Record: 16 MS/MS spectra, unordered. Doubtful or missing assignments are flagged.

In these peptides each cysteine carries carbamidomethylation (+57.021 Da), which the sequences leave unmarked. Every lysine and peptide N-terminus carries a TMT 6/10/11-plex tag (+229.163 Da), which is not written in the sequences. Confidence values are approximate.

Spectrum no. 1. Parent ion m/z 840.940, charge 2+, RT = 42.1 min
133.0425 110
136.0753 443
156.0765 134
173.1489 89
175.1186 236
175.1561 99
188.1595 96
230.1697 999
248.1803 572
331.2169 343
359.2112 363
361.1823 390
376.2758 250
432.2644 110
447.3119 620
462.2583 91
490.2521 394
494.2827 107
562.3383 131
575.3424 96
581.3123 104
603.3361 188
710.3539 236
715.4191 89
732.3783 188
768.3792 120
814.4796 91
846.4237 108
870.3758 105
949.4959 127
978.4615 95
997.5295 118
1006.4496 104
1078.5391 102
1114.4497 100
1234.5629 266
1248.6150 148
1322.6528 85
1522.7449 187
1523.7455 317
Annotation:
m/z 376.28: y1 +K
m/z 447.31: y2 +A
m/z 562.34: y3 +D
m/z 949.50: y6 +NCL
m/z 1078.54: y7 +E
m/z 1322.65: y9 +MI
m/z 359.21: b1 +E
m/z 490.25: b2 +M
m/z 603.34: b3 +I
m/z 732.38: b4 +E
m/z 846.42: b5 +N
m/z 1006.45: b6 +C
m/z 1234.56: b8 +LD
m/z 331.22: a1
m/z 462.26: a2
m/z 575.34: a3
m/z 978.46: a6
m/z 133.04: immonium C(cam)
m/z 230.17: whole tag
Ranking:
1. EMIENCLDAK: 0.99

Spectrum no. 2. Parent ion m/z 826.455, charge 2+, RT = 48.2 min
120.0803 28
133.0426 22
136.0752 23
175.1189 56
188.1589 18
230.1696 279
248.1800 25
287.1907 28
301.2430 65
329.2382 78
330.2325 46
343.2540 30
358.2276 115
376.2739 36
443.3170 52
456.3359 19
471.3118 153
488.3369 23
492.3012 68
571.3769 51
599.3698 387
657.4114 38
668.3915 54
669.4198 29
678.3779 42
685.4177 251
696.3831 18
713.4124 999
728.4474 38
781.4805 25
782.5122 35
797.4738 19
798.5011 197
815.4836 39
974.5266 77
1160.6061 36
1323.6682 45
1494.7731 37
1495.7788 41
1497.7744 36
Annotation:
m/z 175.12: y1 +R
m/z 974.53: y9
m/z 1160.61: y10 +W
m/z 1323.67: y11 +Y
m/z 329.24: b1 +V
m/z 492.30: b2 +Y
m/z 678.38: b3 +W
m/z 301.24: a1
m/z 136.08: immonium Y
m/z 230.17: whole tag
Ranking:
1. VYWPTQSALTTR: 0.90

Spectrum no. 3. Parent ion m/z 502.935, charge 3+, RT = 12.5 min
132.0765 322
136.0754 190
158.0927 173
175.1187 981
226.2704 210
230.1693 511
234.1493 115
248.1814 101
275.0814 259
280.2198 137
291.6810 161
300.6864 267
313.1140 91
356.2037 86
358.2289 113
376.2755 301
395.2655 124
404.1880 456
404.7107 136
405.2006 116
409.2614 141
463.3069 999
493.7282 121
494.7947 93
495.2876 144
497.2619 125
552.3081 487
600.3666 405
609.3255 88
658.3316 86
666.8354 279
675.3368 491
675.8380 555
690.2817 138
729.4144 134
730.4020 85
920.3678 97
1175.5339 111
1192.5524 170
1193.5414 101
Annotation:
m/z 175.12: y1 +R
m/z 404.19: y3 +ND
m/z 690.28: y6 +NGD
m/z 920.37: y8 +TE
m/z 409.26: b3(2+) +KTE
m/z 494.79: b5(2+) +NG
m/z 552.31: b6(2+) +D
m/z 609.33: b7(2+) +N
m/z 666.84: b8(2+) +D
m/z 158.09: y1-NH3
m/z 658.33: b8-NH3(2+)
m/z 497.26: precursor-NH3(3+)
m/z 230.17: whole tag
Ranking:
1. KTENGDNDR: 0.99

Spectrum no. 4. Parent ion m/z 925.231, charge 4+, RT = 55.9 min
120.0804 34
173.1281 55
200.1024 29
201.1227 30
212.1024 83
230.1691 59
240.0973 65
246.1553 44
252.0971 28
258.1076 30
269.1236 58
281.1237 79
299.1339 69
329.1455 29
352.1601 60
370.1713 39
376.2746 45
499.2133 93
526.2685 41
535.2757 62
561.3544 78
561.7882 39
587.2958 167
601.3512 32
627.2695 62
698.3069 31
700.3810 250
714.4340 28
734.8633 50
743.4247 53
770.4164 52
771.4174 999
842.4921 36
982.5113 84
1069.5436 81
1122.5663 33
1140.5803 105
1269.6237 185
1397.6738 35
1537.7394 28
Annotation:
m/z 376.27: y1 +K
m/z 561.35: y3 +GQ
m/z 1069.54: y17(2+)
m/z 601.35: b4
m/z 714.43: b5 +L
m/z 842.49: b6 +Q
m/z 120.08: immonium F
m/z 230.17: whole tag
Ranking:
1. SGLNLQSQFNLENVTVFNTNEQESTLGQK: 0.60

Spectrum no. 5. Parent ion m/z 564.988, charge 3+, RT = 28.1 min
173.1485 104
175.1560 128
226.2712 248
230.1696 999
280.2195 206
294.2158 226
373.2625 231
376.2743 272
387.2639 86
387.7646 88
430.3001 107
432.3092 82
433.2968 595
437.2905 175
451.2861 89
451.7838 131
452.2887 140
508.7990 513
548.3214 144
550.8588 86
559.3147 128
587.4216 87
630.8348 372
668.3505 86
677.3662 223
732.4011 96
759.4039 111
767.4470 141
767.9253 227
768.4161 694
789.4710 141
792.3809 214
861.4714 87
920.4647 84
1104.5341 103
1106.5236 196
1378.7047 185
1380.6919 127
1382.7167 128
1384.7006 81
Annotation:
m/z 376.27: y1 +K
m/z 433.30: y2 +G
m/z 548.32: y3 +D
m/z 677.37: y4 +E
m/z 792.38: y5 +D
m/z 920.46: y6 +Q
m/z 1106.52: y7 +W
m/z 587.42: b1 +K
m/z 294.22: b1(2+)
m/z 387.26: b2(2+) +W
m/z 451.29: b3(2+) +Q
m/z 508.80: b4(2+) +D
m/z 630.83: b6(2+) +ED
m/z 559.31: precursor-NH3(3+)
m/z 230.17: whole tag
Ranking:
1. KWQDEDGK: 0.99

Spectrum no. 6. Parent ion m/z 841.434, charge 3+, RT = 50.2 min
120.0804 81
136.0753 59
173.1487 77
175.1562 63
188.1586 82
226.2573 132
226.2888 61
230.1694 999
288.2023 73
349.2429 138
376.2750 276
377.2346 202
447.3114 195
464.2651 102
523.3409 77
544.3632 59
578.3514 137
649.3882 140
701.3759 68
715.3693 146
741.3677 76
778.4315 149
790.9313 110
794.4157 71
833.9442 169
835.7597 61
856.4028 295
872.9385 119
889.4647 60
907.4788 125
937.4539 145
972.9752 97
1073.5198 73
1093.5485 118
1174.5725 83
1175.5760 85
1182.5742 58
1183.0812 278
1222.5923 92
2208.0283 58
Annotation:
m/z 376.28: y1 +K
m/z 447.31: y2 +A
m/z 578.35: y3 +M
m/z 649.39: y4 +A
m/z 778.43: y5 +E
m/z 907.48: y6 +E
m/z 1093.55: y7 +W
m/z 1222.59: y8 +E
m/z 833.94: y10(2+) +SK
m/z 1073.52: y14(2+)
m/z 377.23: b1 +F
m/z 464.27: b2 +S
m/z 741.37: b4 +YN
m/z 856.40: b5 +D
m/z 715.37: b8(2+) +SKE
m/z 872.94: b10(2+) +WE
m/z 937.45: b11(2+) +E
m/z 972.98: b12(2+) +A
m/z 889.46: y6-H2O
m/z 349.24: a1
m/z 835.76: precursor-NH3(3+)
m/z 120.08: immonium F
m/z 136.08: immonium Y
m/z 230.17: whole tag
Ranking:
1. FSYNDSKEWEEAMAK: 0.99

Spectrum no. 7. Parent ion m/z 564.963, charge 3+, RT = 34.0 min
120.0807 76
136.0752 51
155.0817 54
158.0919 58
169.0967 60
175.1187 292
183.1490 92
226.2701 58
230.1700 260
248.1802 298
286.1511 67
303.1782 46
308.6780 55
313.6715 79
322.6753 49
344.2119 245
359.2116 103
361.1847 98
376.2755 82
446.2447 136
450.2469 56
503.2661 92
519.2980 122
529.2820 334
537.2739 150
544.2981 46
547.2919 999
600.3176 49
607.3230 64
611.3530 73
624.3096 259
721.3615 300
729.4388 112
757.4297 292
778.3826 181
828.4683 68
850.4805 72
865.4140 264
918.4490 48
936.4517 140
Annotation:
m/z 175.12: y1 +R
m/z 303.18: y2 +Q
m/z 450.25: y3 +F
m/z 537.27: y4 +S
m/z 624.31: y5 +S
m/z 721.36: y6 +P
m/z 361.18: y6(2+)
m/z 778.38: y7 +G
m/z 865.41: y8 +S
m/z 936.45: y9 +A
m/z 359.21: b1 +E
m/z 446.24: b2 +S
m/z 547.29: b3 +T
m/z 757.43: b5 +PL
m/z 828.47: b6 +A
m/z 158.09: y1-NH3
m/z 286.15: y2-NH3
m/z 918.45: y9-H2O
m/z 529.28: b3-H2O
m/z 519.30: a3
m/z 729.44: a5
m/z 155.08: internal GP
m/z 120.08: immonium F
m/z 230.17: whole tag
Ranking:
1. ESTPLASGPSSFQR: 0.99

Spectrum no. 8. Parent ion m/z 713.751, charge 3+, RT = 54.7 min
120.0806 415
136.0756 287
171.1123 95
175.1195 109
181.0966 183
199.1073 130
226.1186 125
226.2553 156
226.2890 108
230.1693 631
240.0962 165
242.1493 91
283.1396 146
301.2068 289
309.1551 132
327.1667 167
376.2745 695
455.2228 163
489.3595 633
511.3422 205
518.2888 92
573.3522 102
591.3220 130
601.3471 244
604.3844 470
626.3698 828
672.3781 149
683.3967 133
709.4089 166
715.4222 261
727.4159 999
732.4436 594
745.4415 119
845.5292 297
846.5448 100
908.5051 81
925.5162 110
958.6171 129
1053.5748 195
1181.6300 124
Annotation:
m/z 376.27: y1 +K
m/z 489.36: y2 +I
m/z 604.38: y3 +D
m/z 732.44: y4 +Q
m/z 845.53: y5 +I
m/z 958.62: y6 +L
m/z 301.21: b1 +A
m/z 511.34: b3 +PI
m/z 626.37: b4 +D
m/z 727.42: b5 +T
m/z 925.52: b7 +PT
m/z 1053.57: b8 +Q
m/z 1181.63: b9 +Q
m/z 715.42: y4-NH3
m/z 709.41: b5-H2O
m/z 171.11: internal TP-CO
m/z 181.10: internal TP-H2O
m/z 199.11: internal TP
m/z 242.15: internal QL
m/z 309.16: internal PTQ-H2O
m/z 327.17: internal PTQ
m/z 455.22: internal PTQQ
m/z 230.17: whole tag
Ranking:
1. APIDTPTQQLIQDIK: 0.99

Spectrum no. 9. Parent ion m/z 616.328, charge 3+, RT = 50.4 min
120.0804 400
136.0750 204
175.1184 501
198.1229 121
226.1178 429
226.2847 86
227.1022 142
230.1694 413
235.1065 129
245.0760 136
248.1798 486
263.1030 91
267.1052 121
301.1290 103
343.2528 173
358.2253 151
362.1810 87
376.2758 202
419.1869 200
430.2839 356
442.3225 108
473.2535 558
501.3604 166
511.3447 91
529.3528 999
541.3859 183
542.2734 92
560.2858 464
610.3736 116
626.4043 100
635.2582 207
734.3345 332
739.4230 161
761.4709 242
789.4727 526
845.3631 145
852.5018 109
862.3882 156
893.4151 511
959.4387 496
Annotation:
m/z 175.12: y1 +R
m/z 419.19: y3 +ED
m/z 635.26: y5 +TD
m/z 734.33: y6 +V
m/z 862.39: y7 +Q
m/z 959.44: y8 +P
m/z 343.25: b1 +L
m/z 430.28: b2 +S
m/z 529.35: b3 +V
m/z 626.40: b4 +P
m/z 789.47: b5 +Y
m/z 845.36: y7-NH3
m/z 511.34: b3-H2O
m/z 501.36: a3
m/z 761.47: a5
m/z 198.12: internal PQ-CO
m/z 226.12: internal PQ
m/z 245.08: internal DE
m/z 136.08: immonium Y
m/z 230.17: whole tag
Ranking:
1. LSVPYVPQVTDEDR: 0.99

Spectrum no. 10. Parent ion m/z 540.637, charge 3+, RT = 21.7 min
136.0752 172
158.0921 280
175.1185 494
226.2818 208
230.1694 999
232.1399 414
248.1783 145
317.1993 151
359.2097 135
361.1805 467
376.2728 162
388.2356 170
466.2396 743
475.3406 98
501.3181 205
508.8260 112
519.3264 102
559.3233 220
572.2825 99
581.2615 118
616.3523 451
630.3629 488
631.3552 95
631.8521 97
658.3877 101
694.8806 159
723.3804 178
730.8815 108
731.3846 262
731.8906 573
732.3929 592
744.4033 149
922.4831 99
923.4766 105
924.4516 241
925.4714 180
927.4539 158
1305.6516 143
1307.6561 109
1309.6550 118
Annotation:
m/z 175.12: y1 +R
m/z 232.14: y2 +G
m/z 361.18: y3 +E
m/z 631.36: y9(2+)
m/z 359.21: b1 +E
m/z 559.32: b3 +TV
m/z 658.39: b4 +V
m/z 630.36: b7(2+) +KED
m/z 694.88: b8(2+) +E
m/z 723.38: b9(2+) +G
m/z 158.09: y1-NH3
m/z 230.17: whole tag
m/z 631.85: y9(2+) 13C
Ranking:
1. ETVVKEDEGR: 0.99

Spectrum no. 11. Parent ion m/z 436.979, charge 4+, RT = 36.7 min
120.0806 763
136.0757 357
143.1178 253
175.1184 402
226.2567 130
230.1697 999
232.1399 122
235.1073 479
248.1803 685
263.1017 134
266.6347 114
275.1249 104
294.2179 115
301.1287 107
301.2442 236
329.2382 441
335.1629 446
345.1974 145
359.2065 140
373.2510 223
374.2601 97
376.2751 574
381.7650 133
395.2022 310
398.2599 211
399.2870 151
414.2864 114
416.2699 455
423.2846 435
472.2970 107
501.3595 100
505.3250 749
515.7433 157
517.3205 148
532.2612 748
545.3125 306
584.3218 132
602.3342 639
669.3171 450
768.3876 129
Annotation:
m/z 175.12: y1 +R
m/z 232.14: y2 +G
m/z 395.20: y3 +Y
m/z 532.26: y4 +H
m/z 266.63: y4(2+)
m/z 669.32: y5 +H
m/z 335.16: y5(2+)
m/z 768.39: y6 +V
m/z 515.74: y8(2+) +DF
m/z 329.24: b1 +V
m/z 416.27: b2 +S
m/z 545.31: b3 +E
m/z 602.33: b4 +G
m/z 398.26: b2-H2O
m/z 584.32: b4-H2O
m/z 301.24: a1
m/z 517.32: a3
m/z 235.11: internal DF-CO
m/z 263.10: internal DF
m/z 275.12: internal HH
m/z 301.13: internal HY
m/z 120.08: immonium F
m/z 136.08: immonium Y
m/z 230.17: whole tag
Ranking:
1. VSEGIDFVHHYGR: 0.99

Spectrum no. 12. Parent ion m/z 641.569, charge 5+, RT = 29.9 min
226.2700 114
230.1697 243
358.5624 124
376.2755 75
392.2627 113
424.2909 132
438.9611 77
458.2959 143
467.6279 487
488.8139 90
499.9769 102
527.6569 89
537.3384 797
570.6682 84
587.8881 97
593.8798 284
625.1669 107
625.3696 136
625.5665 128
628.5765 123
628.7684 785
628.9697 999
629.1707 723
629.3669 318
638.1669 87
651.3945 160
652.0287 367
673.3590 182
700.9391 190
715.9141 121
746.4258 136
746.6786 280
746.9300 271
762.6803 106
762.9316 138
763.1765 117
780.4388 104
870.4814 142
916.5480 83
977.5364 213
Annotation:
m/z 376.28: y1 +K
m/z 424.29: y3(2+) +NK
m/z 488.81: y4(2+) +E
m/z 537.34: y5(2+) +P
m/z 358.56: y5(3+)
m/z 593.88: y6(2+) +L
m/z 651.39: y7(2+) +D
m/z 715.91: y8(2+) +E
m/z 780.44: y9(2+) +E
m/z 587.89: b4(2+)
m/z 392.26: b4(3+)
m/z 700.94: b6(2+) +PE
m/z 467.63: b6(3+)
m/z 499.98: b7(3+) +P
m/z 673.36: b11(3+)
m/z 628.77: precursor-CH4SO(5+)
m/z 638.17: precursor-NH3(5+)
m/z 230.17: whole tag
m/z 628.97: precursor-CH4SO(5+) 13C
m/z 629.17: precursor-CH4SO(5+) 13C2
m/z 629.37: precursor-CH4SO(5+) 13C3
Ranking:
1. KETKPEPM[Oxidation]EEDLPENKK: 0.99

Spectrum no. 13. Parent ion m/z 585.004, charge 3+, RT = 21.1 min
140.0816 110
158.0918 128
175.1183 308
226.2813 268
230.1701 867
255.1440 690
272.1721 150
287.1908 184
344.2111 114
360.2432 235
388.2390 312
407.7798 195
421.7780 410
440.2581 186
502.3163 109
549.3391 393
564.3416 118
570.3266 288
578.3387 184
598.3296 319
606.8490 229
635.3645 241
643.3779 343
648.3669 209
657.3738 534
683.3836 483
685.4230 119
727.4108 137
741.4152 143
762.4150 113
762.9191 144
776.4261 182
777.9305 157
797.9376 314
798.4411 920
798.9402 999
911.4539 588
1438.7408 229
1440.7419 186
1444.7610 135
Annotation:
m/z 175.12: y1 +R
m/z 272.17: y2 +P
m/z 440.26: y4 +PA
m/z 598.33: y6 +GT
m/z 911.45: y9 +PSE
m/z 683.38: y11(2+) +PK
m/z 287.19: b1 +G
m/z 388.24: b2 +T
m/z 421.78: b4(2+) +PK
m/z 578.34: b7(2+) +PSE
m/z 606.85: b8(2+) +G
m/z 657.37: b9(2+) +T
m/z 741.42: b11(2+) +PA
m/z 158.09: y1-NH3
m/z 255.14: y2-NH3
m/z 648.37: b9-H2O(2+)
m/z 360.24: a2
m/z 230.17: whole tag
Ranking:
1. GTPKPSEGTPAPR: 0.99

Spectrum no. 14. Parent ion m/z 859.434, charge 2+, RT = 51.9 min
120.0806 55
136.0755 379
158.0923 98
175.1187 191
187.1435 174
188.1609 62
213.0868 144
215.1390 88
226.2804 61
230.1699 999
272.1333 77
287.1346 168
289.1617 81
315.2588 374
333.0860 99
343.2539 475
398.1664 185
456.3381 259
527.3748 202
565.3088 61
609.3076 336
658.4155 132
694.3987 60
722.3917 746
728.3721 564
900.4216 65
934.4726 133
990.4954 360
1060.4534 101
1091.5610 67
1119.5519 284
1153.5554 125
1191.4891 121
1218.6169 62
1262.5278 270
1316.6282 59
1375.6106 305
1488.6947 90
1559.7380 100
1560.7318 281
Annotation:
m/z 175.12: y1 +R
m/z 289.16: y3 +GG
m/z 565.31: y5 +YI
m/z 728.37: y6 +Y
m/z 900.42: y8 +GD
m/z 1060.45: y9 +C
m/z 1191.49: y10 +M
m/z 1262.53: y11 +A
m/z 1375.61: y12 +I
m/z 343.25: b1 +I
m/z 456.34: b2 +I
m/z 527.37: b3 +A
m/z 658.42: b4 +M
m/z 990.50: b7 +CGD
m/z 1153.56: b8 +Y
m/z 1316.63: b9 +Y
m/z 158.09: y1-NH3
m/z 272.13: y3-NH3
m/z 315.26: a1
m/z 333.09: internal CGD
m/z 136.08: immonium Y
m/z 230.17: whole tag
Ranking:
1. IIAMCGDYYIGGR: 0.99

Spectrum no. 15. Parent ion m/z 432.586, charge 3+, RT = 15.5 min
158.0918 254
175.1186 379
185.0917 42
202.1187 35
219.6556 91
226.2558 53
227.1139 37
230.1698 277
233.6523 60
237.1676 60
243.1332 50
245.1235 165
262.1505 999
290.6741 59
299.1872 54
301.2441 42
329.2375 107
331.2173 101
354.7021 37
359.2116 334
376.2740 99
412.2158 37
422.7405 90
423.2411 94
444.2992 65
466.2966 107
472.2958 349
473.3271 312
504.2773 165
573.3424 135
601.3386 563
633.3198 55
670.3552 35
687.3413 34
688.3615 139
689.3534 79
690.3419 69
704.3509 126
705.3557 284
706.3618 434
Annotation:
m/z 376.27: y1 +K
m/z 473.33: y2 +P
m/z 237.17: y2(2+)
m/z 329.24: b1 +V
m/z 466.30: b2 +H
m/z 233.65: b2(2+)
m/z 290.67: b3(2+) +N
m/z 354.70: b4(2+) +Q
m/z 412.22: b5(2+) +D
m/z 301.24: a1
m/z 230.17: whole tag
Ranking:
1. VHNQDPK: 0.90

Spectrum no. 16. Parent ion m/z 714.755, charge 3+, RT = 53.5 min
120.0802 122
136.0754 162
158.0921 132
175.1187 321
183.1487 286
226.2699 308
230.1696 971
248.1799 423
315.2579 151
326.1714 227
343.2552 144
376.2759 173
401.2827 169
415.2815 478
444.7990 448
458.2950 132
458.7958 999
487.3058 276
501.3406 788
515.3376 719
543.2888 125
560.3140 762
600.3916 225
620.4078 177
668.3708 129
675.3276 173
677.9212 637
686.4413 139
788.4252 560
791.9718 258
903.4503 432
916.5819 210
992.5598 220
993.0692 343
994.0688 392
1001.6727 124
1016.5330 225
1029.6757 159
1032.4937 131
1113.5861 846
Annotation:
m/z 175.12: y1 +R
m/z 560.31: y5
m/z 788.43: y7 +ID
m/z 903.45: y8 +D
m/z 1016.53: y9 +I
m/z 1113.59: y10 +P
m/z 343.26: b1 +I
m/z 415.28: b3(2+) +KE
m/z 916.58: b4 +S
m/z 458.80: b4(2+)
m/z 1029.68: b5 +L
m/z 515.34: b5(2+)
m/z 620.41: b7(2+) +PI
m/z 677.92: b8(2+) +D
m/z 791.97: b10(2+) +ID
m/z 158.09: y1-NH3
m/z 543.29: y5-NH3
m/z 315.26: a1
m/z 1001.67: a5
m/z 326.17: internal PID
m/z 487.31: internal KE
m/z 230.17: whole tag
Ranking:
1. IKESLPIDIDQLSGR: 0.99

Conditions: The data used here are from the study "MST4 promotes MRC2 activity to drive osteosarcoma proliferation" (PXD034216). The sample was obtained from Homo sapiens. Sample conditions: strain: SaOS-2; material: osteosarcoma cells; tmt mix: MST4 overexpression and empty vector control, three replicates each. The sample was digested using trypsin. Acquired on Orbitrap Fusion with HCD.